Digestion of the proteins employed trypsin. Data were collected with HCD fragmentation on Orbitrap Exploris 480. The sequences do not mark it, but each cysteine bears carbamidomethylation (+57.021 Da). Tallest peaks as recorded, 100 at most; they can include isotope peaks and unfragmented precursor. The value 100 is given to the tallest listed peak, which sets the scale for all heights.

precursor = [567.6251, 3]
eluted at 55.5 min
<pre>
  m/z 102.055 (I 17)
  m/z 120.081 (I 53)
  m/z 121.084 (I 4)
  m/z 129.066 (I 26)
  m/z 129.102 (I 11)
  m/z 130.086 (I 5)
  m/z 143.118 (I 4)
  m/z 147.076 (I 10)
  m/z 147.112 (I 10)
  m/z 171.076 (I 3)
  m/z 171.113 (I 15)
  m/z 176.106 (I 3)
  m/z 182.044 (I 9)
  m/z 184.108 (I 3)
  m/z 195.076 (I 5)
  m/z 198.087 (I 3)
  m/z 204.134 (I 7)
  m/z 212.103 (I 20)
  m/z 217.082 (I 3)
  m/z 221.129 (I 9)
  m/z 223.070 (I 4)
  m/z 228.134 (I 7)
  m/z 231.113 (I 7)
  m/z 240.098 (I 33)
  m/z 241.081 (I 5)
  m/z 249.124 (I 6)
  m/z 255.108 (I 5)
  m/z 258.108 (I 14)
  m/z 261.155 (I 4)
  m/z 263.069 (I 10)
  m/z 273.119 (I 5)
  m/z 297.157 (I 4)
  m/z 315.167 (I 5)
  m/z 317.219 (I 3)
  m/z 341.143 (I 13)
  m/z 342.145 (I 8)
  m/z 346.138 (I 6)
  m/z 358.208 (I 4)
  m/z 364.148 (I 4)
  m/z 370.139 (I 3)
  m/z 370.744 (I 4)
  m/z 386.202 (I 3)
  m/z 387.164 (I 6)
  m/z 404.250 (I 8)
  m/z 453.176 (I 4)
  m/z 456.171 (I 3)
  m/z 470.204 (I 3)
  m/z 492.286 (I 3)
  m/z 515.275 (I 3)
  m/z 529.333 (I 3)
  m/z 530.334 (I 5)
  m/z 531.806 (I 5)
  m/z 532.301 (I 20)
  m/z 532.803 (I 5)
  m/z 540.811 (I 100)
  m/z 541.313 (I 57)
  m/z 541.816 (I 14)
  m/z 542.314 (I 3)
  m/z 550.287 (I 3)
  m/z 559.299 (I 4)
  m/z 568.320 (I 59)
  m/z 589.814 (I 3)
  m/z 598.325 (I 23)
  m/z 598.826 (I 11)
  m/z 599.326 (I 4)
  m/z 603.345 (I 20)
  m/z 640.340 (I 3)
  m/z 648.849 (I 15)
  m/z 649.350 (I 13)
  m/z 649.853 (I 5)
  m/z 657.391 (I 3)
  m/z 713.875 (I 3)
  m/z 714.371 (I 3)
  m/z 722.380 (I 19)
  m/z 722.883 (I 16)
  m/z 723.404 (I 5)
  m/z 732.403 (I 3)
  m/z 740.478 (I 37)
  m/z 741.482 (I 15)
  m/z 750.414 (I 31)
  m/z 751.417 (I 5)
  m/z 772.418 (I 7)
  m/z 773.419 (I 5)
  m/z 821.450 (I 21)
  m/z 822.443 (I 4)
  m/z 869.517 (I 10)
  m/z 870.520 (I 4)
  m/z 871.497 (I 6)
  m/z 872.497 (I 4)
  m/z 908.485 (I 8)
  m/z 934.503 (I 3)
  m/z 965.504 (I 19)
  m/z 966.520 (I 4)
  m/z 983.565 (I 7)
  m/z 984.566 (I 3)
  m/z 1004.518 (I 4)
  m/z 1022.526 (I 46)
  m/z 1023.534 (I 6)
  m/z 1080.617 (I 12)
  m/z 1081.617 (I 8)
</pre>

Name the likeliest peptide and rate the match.
EQFTDPNEPIRLNK
Reliability: confident, 99%

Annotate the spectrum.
[(102.055, "a1"), (120.081, "imm(F)"), (121.084, "imm(F) isotope"), (129.102, "y1-18"), (130.086, "y1-17"), (147.112, "y1"), (184.108, "internal-PN-28"), (212.103, "internal-PN"), (217.082, "internal-TD"), (221.129, "internal-FT-28"), (231.113, "internal-FT-18"), (240.098, "b2-18"), (241.081, "b2-17"), (249.124, "internal-FT"), (258.108, "b2"), (261.155, "y2"), (341.143, "internal-PNE"), (346.138, "internal-FTD-18"), (364.148, "internal-FTD"), (370.744, "y6(2+)"), (387.164, "b3-18"), (456.171, "internal-DPNE"), (492.286, "y8(2+)"), (530.334, "y4"), (531.806, "y9-18(2+)"), (532.301, "y9-17(2+)"), (532.803, "y9-17(2+) isotope"), (540.811, "y9(2+)"), (541.313, "y9(2+) isotope"), (541.816, "y9(2+) 2nd isotope"), (542.314, "y9(2+) 3rd isotope"), (589.814, "y10-17(2+)"), (598.325, "y10(2+)"), (598.826, "y10(2+) isotope"), (599.326, "y10(2+) 2nd isotope"), (640.340, "y11-17(2+)"), (648.849, "y11(2+)"), (649.350, "y11(2+) isotope"), (649.853, "y11(2+) 2nd isotope"), (713.875, "y12-17(2+)"), (714.371, "y12-17(2+) isotope"), (722.380, "y12(2+)"), (722.883, "y12(2+) isotope"), (740.478, "y6"), (741.482, "y6 isotope"), (869.517, "y7"), (870.520, "y7 isotope"), (966.520, "y8-17"), (983.565, "y8"), (984.566, "y8 isotope"), (1080.617, "y9"), (1081.617, "y9 isotope")]
Probable co-eluting peptide: LGGSAFAQSLGK, 2+, precursor 568.31. Ions: b2 171.113, y2 204.134, b3 228.134, b4 315.167, y3 317.219, b5 386.202, y4 404.250, y6 603.345, y7 750.414, y8 821.450, y9 908.485, y10 965.504, y11 1022.526